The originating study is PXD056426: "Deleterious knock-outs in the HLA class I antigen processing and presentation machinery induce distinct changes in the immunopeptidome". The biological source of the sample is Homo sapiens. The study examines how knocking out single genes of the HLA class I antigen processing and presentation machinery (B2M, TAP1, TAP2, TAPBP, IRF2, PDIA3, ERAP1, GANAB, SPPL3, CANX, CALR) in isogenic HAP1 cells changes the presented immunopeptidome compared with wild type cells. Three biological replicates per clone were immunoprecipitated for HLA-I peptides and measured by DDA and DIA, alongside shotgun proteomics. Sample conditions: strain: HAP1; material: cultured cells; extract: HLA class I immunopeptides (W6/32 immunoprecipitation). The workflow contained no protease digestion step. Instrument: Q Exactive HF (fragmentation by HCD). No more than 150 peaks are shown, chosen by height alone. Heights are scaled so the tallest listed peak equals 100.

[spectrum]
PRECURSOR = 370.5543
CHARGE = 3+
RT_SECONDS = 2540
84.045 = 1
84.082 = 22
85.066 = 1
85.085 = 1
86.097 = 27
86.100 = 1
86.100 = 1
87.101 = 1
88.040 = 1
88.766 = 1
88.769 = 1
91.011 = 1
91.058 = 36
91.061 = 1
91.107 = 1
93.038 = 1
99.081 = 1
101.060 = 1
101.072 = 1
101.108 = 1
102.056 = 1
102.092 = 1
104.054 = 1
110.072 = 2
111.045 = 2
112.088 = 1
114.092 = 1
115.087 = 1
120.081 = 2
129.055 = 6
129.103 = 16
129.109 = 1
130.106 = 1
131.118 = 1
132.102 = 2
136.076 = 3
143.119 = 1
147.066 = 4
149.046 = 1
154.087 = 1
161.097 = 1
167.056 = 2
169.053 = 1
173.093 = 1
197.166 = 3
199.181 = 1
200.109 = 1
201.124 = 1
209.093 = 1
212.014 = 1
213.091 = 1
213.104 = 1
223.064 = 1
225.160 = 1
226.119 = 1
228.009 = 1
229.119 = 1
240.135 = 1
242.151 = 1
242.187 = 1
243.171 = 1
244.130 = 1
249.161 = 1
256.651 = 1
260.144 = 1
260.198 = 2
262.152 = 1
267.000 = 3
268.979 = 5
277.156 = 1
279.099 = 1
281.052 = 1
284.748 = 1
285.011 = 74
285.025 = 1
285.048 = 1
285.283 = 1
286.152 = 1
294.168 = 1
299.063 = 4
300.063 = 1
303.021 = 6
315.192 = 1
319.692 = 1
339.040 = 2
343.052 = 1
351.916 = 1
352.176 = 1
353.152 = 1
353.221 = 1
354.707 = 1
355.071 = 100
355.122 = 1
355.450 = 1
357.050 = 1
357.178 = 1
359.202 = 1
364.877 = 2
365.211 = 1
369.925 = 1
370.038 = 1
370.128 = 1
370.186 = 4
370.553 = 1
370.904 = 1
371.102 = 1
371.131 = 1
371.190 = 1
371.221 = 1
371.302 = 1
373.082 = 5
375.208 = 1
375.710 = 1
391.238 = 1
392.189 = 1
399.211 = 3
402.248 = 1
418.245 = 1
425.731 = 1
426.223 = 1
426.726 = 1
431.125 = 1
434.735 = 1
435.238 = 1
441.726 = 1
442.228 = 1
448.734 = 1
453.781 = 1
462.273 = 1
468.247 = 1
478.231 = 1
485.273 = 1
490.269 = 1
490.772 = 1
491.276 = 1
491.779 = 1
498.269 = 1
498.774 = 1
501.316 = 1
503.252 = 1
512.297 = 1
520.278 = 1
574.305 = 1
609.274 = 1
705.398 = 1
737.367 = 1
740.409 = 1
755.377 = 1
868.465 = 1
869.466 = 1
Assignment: KIYDKAMKL - fairly confident
Modifications: none
Chemical formula: C51H88N12O13S
Precursor error: +8.7 ppm
Neutral mass: 1108.641 Da
Order not shown by the fragments: none
Peaks accounted for: 84.082 immonium K-NH3, 85.085 immonium K-NH3 isotope, 86.097 immonium L/I, 87.101 immonium L/I isotope, 88.040 immonium D, 101.108 a1, 104.054 immonium M, 114.092 y1-H2O, 132.102 y1, 136.076 immonium Y, 225.160 b2-NH3, 242.187 b2, 243.171 y2-NH3, 260.198 y2, 364.877 prec-NH3+++, 365.211 prec-NH3+++ isotope, 370.553 prec+++, 391.238 y3, 425.731 b7++, 426.223 y7-NH3++, 426.726 y7-NH3++ isotope, 434.735 y7++, 435.238 y7++ isotope, 462.273 y4, 491.276 y8++, 491.779 y8++ isotope, 503.252 b4-NH3, 520.278 b4, 705.398 y6, 868.465 y7, 869.466 y7 isotope